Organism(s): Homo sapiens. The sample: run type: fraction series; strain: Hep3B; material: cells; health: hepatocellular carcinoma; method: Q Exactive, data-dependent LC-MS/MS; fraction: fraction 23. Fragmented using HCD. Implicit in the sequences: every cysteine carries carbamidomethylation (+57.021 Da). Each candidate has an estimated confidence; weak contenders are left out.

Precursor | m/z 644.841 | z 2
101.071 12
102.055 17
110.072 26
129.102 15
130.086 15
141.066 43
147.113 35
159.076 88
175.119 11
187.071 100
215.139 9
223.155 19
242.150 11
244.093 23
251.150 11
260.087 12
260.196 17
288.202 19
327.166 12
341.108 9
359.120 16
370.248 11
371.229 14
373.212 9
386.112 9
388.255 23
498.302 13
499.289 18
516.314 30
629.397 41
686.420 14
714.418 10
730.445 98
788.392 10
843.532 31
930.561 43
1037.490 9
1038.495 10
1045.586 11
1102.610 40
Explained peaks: 147.11 y1+ +K | 260.20 y2+ +L | 388.26 y3+ +Q | 516.31 y4+ +Q | 629.40 y5+ +L | 730.45 y6+ +T | 843.53 y7+ +L | 930.56 y8+ +S | 1045.59 y9+ +D | 1102.61 y10+ +G | 187.07 b2+ +GE | 244.09 b3+ +G | 359.12 b4+ +D | 129.10 y1-H2O+ | 130.09 y1-NH3+ | 370.25 y3-H2O+ | 371.23 y3-NH3+ | 498.30 y4-H2O+ | 499.29 y4-NH3+ | 341.11 b4-H2O+ | 159.08 a2+ | 215.14 internal LT | 242.15 internal LQ | 260.09 internal GDS | 101.07 imm Q | 102.06 imm E
What it could be:
1) GEGDSLTLQQLK: 0.99
PTMs: none
Molecular formula: C54H93N15O21
Monoisotopic mass: 1287.6670 Da
Bond coverage: 10 of 11
Source protein: Metal cation symporter ZIP14 (SLC39A14, Q15043)
Location: 52-63
Residues the ladder does not order: G1-E2